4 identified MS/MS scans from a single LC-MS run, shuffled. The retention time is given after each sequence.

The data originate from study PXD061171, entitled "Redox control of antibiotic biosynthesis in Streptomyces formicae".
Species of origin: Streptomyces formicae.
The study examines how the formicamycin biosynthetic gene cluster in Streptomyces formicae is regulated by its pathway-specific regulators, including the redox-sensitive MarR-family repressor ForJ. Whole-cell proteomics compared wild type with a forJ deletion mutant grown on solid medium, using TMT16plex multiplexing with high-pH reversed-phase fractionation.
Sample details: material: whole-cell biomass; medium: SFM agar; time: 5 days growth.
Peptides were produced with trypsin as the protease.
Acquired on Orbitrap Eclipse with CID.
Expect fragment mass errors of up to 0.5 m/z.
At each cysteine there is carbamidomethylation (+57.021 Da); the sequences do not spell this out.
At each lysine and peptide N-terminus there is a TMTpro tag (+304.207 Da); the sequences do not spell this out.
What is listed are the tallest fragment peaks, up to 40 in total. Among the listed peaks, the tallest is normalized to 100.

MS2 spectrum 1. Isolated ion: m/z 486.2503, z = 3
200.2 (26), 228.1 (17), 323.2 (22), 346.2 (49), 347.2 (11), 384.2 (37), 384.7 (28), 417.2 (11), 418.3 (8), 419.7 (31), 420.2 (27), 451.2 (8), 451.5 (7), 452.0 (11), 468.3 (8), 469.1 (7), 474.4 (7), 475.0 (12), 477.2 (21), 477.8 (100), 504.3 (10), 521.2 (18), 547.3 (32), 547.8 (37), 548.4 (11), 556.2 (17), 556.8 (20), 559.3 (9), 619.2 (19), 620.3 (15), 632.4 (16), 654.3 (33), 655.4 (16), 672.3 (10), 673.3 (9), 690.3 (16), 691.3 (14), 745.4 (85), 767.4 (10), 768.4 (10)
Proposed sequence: DAYIADSAGNR (99%)
Assigned peaks:
200.2 26 n/a
228.1 17 n/a
323.2 22 n/a
346.2 49 y3+
347.2 11 n/a
384.2 37 b4++
384.7 28 n/a
417.2 11 y4+
418.3 8 n/a
419.7 31 b5++
420.2 27 b1+
451.2 8 n/a
451.5 7 n/a
452.0 11 n/a
468.3 8 b6-H2O++
469.1 7 n/a
474.4 7 n/a
475.0 12 n/a
477.2 21 b6++
477.8 100 n/a
504.3 10 y5+
521.2 18 b7++
547.3 32 b8-H2O++
547.8 37 n/a
548.4 11 n/a
556.2 17 n/a
556.8 20 b8++
559.3 9 n/a
619.2 19 y6+
620.3 15 n/a
632.4 16 n/a
654.3 33 b3+
655.4 16 b3+ 13C
672.3 10 y7-H2O+
673.3 9 n/a
690.3 16 y7+
691.3 14 n/a
745.4 85 n/a
767.4 10 b4+
768.4 10 n/a
RT (min): 46.2

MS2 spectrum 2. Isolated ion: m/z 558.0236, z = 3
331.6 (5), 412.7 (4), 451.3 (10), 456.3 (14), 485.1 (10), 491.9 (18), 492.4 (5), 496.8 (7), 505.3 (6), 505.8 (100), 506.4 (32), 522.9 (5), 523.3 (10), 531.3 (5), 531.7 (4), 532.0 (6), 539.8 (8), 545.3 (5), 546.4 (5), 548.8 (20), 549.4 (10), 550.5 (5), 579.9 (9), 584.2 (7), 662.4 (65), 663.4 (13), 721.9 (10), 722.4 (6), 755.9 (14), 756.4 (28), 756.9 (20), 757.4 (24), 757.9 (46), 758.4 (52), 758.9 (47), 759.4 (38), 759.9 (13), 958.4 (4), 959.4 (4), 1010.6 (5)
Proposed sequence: KSSVPNK (95%)
Assigned peaks:
331.6 5 n/a
412.7 4 b2++
451.3 10 y1+
456.3 14 b3++
485.1 10 n/a
491.9 18 n/a
492.4 5 n/a
496.8 7 b4-H2O++
505.3 6 n/a
505.8 100 b4++
506.4 32 n/a
522.9 5 n/a
523.3 10 n/a
531.3 5 n/a
531.7 4 n/a
532.0 6 n/a
539.8 8 n/a
545.3 5 n/a
546.4 5 n/a
548.8 20 n/a
549.4 10 n/a
550.5 5 n/a
579.9 9 n/a
584.2 7 n/a
662.4 65 y3+
663.4 13 y3+ 13C
721.9 10 n/a
722.4 6 n/a
755.9 14 n/a
756.4 28 n/a
756.9 20 n/a
757.4 24 n/a
757.9 46 n/a
758.4 52 n/a
758.9 47 n/a
759.4 38 n/a
759.9 13 n/a
958.4 4 n/a
959.4 4 n/a
1010.6 5 b4+
RT (min): 45.2

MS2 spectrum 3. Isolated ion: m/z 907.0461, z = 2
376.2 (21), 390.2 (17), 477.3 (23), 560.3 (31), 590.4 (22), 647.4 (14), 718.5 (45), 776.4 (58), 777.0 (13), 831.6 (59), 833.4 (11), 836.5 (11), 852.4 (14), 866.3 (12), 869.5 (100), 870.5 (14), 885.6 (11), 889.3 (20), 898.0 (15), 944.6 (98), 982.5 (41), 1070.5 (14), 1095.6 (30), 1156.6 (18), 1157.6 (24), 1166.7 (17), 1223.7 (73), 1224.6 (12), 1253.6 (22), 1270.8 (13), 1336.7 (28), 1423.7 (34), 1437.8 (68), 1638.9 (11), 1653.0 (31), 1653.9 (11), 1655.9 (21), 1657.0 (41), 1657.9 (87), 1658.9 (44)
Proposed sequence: ATLGALLPLLEQNR (99%)
Assigned peaks:
376.2 21 b1+
390.2 17 n/a
477.3 23 b2+
560.3 31 n/a
590.4 22 b3+
647.4 14 b4+
718.5 45 b5+
776.4 58 n/a
777.0 13 n/a
831.6 59 b6+
833.4 11 n/a
836.5 11 n/a
852.4 14 y7-NH3+
866.3 12 n/a
869.5 100 y7+
870.5 14 y7+ 13C
885.6 11 n/a
889.3 20 n/a
898.0 15 p-H2O++
944.6 98 b7+
982.5 41 y8+
1070.5 14 n/a
1095.6 30 y9+
1156.6 18 n/a
1157.6 24 n/a
1166.7 17 y10+
1223.7 73 y11+
1224.6 12 y11+ 13C
1253.6 22 n/a
1270.8 13 n/a
1336.7 28 y12+
1423.7 34 n/a
1437.8 68 y13+
1638.9 11 b13+
1653.0 31 n/a
1653.9 11 n/a
1655.9 21 n/a
1657.0 41 n/a
1657.9 87 n/a
1658.9 44 n/a
RT (min): 99.9

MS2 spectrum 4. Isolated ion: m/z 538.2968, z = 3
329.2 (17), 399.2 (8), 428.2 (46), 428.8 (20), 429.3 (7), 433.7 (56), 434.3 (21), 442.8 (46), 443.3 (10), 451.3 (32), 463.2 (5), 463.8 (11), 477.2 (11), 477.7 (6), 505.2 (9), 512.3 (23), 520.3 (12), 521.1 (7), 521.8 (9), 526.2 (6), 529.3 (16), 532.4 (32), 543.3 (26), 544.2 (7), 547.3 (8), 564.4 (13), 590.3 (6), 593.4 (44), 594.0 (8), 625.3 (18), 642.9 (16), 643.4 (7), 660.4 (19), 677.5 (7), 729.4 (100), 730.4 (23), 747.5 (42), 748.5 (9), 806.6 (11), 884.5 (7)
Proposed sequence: ELLSHWDVPGR (99%)
Assigned peaks:
329.2 17 y3+
399.2 8 n/a
428.2 46 y4+
428.8 20 n/a
429.3 7 n/a
433.7 56 y7++
434.3 21 b1+
442.8 46 b5++
443.3 10 n/a
451.3 32 n/a
463.2 5 n/a
463.8 11 n/a
477.2 11 y8++
477.7 6 n/a
505.2 9 n/a
512.3 23 n/a
520.3 12 n/a
521.1 7 n/a
521.8 9 n/a
526.2 6 n/a
529.3 16 b2-H2O+
532.4 32 p-H2O+++
543.3 26 y5+
544.2 7 y5+ 13C
547.3 8 b2+
564.4 13 n/a
590.3 6 y10++
593.4 44 b7++
594.0 8 n/a
625.3 18 n/a
642.9 16 b8++
643.4 7 n/a
660.4 19 b3+
677.5 7 n/a
729.4 100 y6+
730.4 23 y6+ 13C
747.5 42 b4+
748.5 9 b4+ 13C
806.6 11 n/a
884.5 7 b5+
RT (min): 73.3